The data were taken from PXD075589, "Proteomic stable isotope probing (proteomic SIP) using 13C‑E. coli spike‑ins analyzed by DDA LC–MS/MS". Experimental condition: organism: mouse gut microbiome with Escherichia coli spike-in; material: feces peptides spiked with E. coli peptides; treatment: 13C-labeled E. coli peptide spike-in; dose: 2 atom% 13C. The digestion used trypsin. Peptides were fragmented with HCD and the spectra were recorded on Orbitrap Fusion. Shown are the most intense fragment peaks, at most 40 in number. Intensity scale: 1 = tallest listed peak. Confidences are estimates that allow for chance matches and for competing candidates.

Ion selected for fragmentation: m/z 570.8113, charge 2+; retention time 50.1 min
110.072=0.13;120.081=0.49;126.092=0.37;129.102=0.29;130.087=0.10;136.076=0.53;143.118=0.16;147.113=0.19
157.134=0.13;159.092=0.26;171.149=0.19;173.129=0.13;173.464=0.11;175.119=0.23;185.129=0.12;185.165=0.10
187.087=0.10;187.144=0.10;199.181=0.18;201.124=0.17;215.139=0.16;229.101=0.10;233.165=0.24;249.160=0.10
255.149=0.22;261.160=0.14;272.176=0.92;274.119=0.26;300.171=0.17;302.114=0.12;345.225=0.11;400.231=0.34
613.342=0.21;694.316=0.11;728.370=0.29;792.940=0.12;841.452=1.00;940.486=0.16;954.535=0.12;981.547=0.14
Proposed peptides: {"WLLDNVPGAR": 0.50, "WILDNVPGAR": 0.50}
Observed mass: 1139.608 Da
Marked peaks, assuming the first:
| m/z | ion |
|---|---|
| 159.092 | imm(W) |
| 175.119 | y1+ |
| 272.176 | a2+ |
| 300.171 | b2+ |
| 400.231 | y4+ |
| 613.342 | y6+ |
| 728.370 | y7+ |
| 841.452 | y8+ |
| 954.535 | y9+ |